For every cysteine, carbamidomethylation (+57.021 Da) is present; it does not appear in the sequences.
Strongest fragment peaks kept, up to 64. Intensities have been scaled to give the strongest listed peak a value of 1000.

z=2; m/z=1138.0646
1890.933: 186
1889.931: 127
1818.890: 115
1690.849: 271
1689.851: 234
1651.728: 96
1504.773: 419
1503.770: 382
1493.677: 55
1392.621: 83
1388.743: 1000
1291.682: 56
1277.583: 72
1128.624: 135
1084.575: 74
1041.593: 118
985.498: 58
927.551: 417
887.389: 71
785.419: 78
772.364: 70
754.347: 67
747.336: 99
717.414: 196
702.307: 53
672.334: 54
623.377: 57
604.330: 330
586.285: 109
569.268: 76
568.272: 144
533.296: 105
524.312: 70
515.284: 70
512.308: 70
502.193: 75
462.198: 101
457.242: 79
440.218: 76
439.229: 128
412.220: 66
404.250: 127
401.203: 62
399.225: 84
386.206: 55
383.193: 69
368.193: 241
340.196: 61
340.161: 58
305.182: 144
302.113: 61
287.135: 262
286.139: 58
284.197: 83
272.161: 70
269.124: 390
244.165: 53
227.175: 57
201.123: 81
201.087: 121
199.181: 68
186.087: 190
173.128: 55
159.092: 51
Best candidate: GQTVAEWDPYSNPIIAEVSAK
Match probability: 0.99
Molecular formula: C102H155N25O34
Error: -1.0 ppm
Backbone bonds with an ion: 16 of 20
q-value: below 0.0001
Protein's organism: Bdellovibrio bacteriovorus
Order taken from the database: G1-Q2, P13-I14, S19-K21
Ion assignments: [(159.092, "immonium W"), (186.087, "b2"), (199.181, "II-CO internal"), (201.087, "AE internal"), (201.123, "y2-NH3"), (227.175, "II internal"), (269.124, "b3-H2O"), (272.161, "TVA internal"), (287.135, "b3"), (302.113, "WD internal"), (305.182, "y3"), (368.193, "b4-H2O"), (386.206, "b4"), (401.203, "TVAE internal"), (404.250, "y4"), (412.220, "SNPI internal"), (439.229, "b5-H2O"), (440.218, "b5-NH3"), (457.242, "b5"), (462.198, "PYSN internal"), (502.193, "AEWD internal"), (515.284, "y5-H2O"), (533.296, "y5"), (568.272, "b6-H2O"), (586.285, "b6"), (604.330, "y6"), (623.377, "PIIAEV internal"), (672.334, "PYSNPI internal"), (717.414, "y7"), (754.347, "b7-H2O"), (772.364, "b7"), (887.389, "b8"), (927.551, "y9"), (1041.593, "y10"), (1128.624, "y11"), (1291.682, "y12"), (1388.743, "y13"), (1503.770, "y14"), (1504.773, "y14 isotope"), (1689.851, "y15"), (1690.849, "y15 isotope"), (1818.890, "y16"), (1889.931, "y17"), (1890.933, "y17 isotope")]

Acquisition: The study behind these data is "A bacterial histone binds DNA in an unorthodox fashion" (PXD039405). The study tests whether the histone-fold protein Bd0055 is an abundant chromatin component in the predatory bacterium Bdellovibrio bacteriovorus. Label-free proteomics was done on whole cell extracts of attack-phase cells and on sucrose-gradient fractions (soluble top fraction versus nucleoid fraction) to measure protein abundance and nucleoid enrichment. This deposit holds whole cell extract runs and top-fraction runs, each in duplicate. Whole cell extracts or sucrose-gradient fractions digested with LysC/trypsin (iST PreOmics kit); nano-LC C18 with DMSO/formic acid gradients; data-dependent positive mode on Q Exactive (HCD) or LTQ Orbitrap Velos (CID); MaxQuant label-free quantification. Sample details: organism: Bdellovibrio bacteriovorus; material: cells; extract: whole cell extract; method: Q Exactive, HCD, 120 min gradient. The digest was prepared with trypsin. Method used for fragmentation: HCD.